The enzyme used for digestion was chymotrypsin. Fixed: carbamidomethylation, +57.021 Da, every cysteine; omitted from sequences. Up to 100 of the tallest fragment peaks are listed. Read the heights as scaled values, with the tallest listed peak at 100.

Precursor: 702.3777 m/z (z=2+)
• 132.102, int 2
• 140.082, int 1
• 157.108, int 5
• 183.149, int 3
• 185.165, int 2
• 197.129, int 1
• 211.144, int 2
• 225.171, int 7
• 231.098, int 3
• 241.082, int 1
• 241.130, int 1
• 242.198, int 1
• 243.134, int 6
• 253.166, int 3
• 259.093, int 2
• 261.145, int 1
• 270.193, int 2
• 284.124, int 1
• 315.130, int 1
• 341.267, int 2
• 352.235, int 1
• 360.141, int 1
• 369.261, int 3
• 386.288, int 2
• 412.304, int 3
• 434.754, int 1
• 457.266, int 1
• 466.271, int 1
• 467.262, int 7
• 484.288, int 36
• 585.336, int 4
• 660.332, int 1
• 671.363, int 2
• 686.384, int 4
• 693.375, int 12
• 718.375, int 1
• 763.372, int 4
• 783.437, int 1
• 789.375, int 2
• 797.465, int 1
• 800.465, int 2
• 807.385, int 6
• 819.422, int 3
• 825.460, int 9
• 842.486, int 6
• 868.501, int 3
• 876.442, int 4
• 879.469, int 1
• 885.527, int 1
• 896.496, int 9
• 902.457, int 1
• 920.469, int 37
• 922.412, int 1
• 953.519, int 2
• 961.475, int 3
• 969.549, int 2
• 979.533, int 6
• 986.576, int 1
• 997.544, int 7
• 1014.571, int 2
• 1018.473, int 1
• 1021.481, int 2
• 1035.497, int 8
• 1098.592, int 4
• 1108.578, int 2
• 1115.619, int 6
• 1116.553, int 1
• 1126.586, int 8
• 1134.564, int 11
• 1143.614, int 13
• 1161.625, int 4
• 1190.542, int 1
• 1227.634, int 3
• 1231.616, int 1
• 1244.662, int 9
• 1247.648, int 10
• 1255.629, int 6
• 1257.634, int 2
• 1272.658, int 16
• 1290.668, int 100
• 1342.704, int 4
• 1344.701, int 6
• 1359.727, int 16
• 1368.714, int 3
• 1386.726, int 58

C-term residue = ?
Leucine or isoleucine, symbol L/I.

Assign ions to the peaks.
920.469: y8; 484.288: b4; 1272.658: b11; 1143.614: b10; 693.375: parent-H2O++; 1134.564: y10; 1247.648: y11; 896.496: b8-NH3; 1244.662: a11; 825.460: b7-NH3; 1126.586: b10-NH3; 1035.497: y9; 467.262: b4-NH3; 997.544: b9-NH3; 1255.629: b11-NH3; 842.486: b7; 243.134: y2-H2O; 1115.619: a10; 686.384: b6; 585.336: b5; 369.261: b3; 253.166: b2-NH3; 819.422: y7; 231.098: TE internal; 132.102: y1; 341.267: a3; 1014.571: b9; 259.093: EE internal; 270.193: b2; 902.457: y8-H2O; 242.198: a2; 986.576: a9; 241.082: EE-H2O internal; 718.375: y6; 1018.473: y9-NH3; 261.145: y2; 1116.553: y10-H2O; 360.141: TEE internal; 352.235: b3-NH3; 457.266: b8++

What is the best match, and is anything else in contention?
RLVDTTRATEEL
Certainty: confident

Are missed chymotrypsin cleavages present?
1 left uncut: after L2.